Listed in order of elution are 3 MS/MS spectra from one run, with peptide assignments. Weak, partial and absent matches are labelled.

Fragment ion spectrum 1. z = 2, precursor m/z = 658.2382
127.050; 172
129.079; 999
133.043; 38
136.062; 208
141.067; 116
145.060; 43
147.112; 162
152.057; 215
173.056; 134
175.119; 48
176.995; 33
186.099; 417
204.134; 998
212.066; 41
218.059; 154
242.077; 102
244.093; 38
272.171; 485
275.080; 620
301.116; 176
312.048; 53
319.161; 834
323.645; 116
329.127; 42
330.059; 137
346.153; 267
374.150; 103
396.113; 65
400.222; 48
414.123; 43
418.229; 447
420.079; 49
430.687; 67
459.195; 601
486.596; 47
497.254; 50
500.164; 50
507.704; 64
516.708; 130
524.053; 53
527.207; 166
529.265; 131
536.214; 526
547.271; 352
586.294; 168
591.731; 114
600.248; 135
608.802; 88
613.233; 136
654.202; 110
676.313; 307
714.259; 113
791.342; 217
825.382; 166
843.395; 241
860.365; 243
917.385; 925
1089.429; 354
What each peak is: y1 +K at 147.112 | y2 +G at 204.134 | y3 +D at 319.161 | y4 +V at 418.229 | y5 +E at 547.271 | y6 +E at 676.313 | y7 +D at 791.342 | b4 at 301.116 | y4-H2O at 400.222 | y5-H2O at 529.265 | y8-H3PO4 at 860.365 | y8-H3PO4^2 at 430.687 | y9-H3PO4 at 917.385 | y9-H3PO4^2 at 459.195 | y10-H3PO4^2 at 516.708 | y11-H3PO4 at 1089.429 | GD-CO internal at 145.060 | GD internal at 173.056 | AGD internal at 244.093
Shortlist:
  GAGDGS(+79.97)DEEVDGK (confident)
Calculated mass: 1314.4613 Da | Share of listed intensity explained: 48% | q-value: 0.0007 | Organism: Homo sapiens

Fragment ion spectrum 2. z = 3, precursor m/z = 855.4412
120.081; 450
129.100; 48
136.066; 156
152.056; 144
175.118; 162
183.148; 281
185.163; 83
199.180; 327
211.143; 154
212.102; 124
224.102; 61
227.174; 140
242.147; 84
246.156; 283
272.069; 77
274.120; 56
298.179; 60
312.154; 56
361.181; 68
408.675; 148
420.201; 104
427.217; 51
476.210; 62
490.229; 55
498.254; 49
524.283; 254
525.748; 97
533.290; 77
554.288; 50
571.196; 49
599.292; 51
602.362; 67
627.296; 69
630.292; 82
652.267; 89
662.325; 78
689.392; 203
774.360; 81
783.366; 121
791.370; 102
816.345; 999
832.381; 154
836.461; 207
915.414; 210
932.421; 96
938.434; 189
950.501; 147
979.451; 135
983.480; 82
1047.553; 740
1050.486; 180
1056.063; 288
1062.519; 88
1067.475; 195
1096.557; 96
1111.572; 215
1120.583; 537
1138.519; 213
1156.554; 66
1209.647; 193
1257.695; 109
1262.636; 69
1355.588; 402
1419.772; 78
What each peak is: y1 +R at 175.118 | y5 at 602.362 | y6 +S at 689.392 | y7 +F at 836.461 | y8 +N at 950.501 | y9 +P at 1047.553 | y9^2 at 524.283 | y11 +PL at 1257.695 | b2 +LL at 227.174 | y19-H3PO4^2 at 1056.063 | y20-H3PO4^2 at 1120.583 | b10-H3PO4 at 1096.557 | b11-H3PO4 at 1209.647 | b13-H3PO4 at 1419.772 | a2 at 199.180 | Imm-F at 120.081
Shortlist:
  LLEGEESRIS(+79.97)LPLPNFSSLNLR (likely)
  LLEGEES(+79.97)RISLPLPNFSSLNLR (unlikely)
Localization is not certain.
Organism: Homo sapiens

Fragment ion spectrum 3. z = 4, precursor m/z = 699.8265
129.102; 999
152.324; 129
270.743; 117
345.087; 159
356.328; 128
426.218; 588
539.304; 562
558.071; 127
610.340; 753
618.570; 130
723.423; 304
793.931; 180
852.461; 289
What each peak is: y3 +HNR at 426.218 | y4 +I at 539.304 | y5 +A at 610.340 | y6 +L at 723.423 | y7 +E at 852.461
Shortlist:
  S(+79.97)KLDWESFKEEEGIGEELAIHNR (possible)
  SKLDWES(+79.97)FKEEEGIGEELAIHNR (unlikely)
Localization is not certain.

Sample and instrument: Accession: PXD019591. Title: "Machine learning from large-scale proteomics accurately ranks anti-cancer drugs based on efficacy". The sample analysed here came from Homo sapiens. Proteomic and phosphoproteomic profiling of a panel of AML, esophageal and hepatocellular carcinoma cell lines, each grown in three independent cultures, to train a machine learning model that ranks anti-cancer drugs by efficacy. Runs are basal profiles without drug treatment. Sample details: material: cancer cell line. Protease for the digest: trypsin. The instrument used was Q Exactive Plus.